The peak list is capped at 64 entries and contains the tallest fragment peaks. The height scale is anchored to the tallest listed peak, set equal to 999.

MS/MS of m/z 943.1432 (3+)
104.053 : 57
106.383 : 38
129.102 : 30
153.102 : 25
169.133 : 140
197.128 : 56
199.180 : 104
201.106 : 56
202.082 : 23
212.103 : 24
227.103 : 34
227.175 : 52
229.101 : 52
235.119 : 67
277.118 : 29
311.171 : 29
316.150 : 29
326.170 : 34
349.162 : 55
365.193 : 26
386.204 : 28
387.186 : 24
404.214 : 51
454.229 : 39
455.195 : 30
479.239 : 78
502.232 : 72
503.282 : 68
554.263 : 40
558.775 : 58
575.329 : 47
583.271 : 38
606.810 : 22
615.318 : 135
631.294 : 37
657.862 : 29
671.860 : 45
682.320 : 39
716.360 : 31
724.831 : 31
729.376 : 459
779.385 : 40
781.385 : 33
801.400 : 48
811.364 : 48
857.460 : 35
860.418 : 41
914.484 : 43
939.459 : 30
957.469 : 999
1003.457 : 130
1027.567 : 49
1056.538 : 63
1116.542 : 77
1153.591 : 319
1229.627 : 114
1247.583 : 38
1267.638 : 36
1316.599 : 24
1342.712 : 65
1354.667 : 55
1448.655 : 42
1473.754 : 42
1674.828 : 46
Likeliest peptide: LIPHNPNAGLSDLMSNPVPMPEVQEK
Posterior probability: 0.99
PTMs: none; Calculated monoisotopic mass: 2826.4044 Da; Error: +1.2 ppm; Backbone bonds with an ion: 16 of 25; From protein: Ryanodine receptor 2 (RYR2, Q92736); Organism: Homo sapiens; Measured neutral mass: 2826.408 Da; Residues the ladder does not order: P3-N5, P6-A8, S11-D12, P21-E22, Q24-K26
Assignments: 404.214 = y3+; 503.282 = y4+; 729.376 = y6+; 365.193 = y6++; 860.418 = y7+; 957.469 = y8+; 479.239 = y8++; 1056.538 = y9+; 1153.591 = y10+; 1267.638 = y11+; 1354.667 = y12+; 227.175 = b2+; 575.329 = b5+; 857.460 = b8+; 914.484 = b9+; 1027.567 = b10+; 1229.627 = b12+; 615.318 = b12++; 1342.712 = b13+; 671.860 = b13++; 1473.754 = b14+; 1674.828 = b16+; 129.102 = y1-H2O+; 386.204 = y3-H2O+; 387.186 = y3-NH3+; 939.459 = y8-H2O+; 606.810 = b12-NH3++; 199.180 = a2+; 169.133 = PV-CO internal; 197.128 = PV internal; 201.106 = PM-CO internal; 202.082 = SN internal; 212.103 = NP internal; 227.103 = PE internal; 229.101 = PM internal; 235.119 = PH internal; 311.171 = NPV internal; 316.150 = LSD internal; 326.170 = PEV internal; 349.162 = PHN internal; 454.229 = PEVQ internal; 455.195 = PMPE internal; 554.263 = PMPEV internal; 583.271 = PEVQE internal; 631.294 = PHNPNA internal; 682.320 = PMPEVQ internal; 104.053 = immonium M

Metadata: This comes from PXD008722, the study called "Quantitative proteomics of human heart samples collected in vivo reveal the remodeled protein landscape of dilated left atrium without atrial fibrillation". Sample source (organism): Homo sapiens. Cleaved with trypsin. Peptides were fragmented with HCD and the spectra were recorded on Q Exactive.